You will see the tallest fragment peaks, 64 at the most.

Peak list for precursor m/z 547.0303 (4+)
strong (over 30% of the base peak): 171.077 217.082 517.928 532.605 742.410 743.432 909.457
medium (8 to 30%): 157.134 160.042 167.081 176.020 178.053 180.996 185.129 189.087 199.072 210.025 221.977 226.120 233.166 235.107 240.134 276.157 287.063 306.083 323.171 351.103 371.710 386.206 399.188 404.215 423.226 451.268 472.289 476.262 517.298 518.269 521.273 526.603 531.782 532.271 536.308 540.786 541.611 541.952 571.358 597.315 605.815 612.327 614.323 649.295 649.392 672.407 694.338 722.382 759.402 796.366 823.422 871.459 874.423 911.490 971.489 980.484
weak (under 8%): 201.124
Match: TDFPMRGGLPNKEPQIQEK
Match probability: 90%
Molecular formula: C95H153N27O30S | Observed mass: 2184.092 Da
Peaks accounted for: {"189.087": "a2", "199.072": "b2-H2O", "217.082": "b2", "276.157": "y2", "371.710": "y6²⁺", "386.206": "y3-H2O", "404.215": "y3", "517.298": "y4", "532.271": "int FPMR", "597.315": "y10-NH3²⁺", "605.815": "y10²⁺", "612.327": "int PMRGGL", "742.410": "y6", "871.459": "y7", "911.490": "y16²⁺"}

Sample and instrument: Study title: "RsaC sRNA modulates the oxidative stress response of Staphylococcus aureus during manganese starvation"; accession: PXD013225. The specimen is from Staphylococcus aureus. Sample conditions: material: cytoplasmic proteins; method: label-free nanoLC-MS/MS. Digestion of the proteins employed trypsin.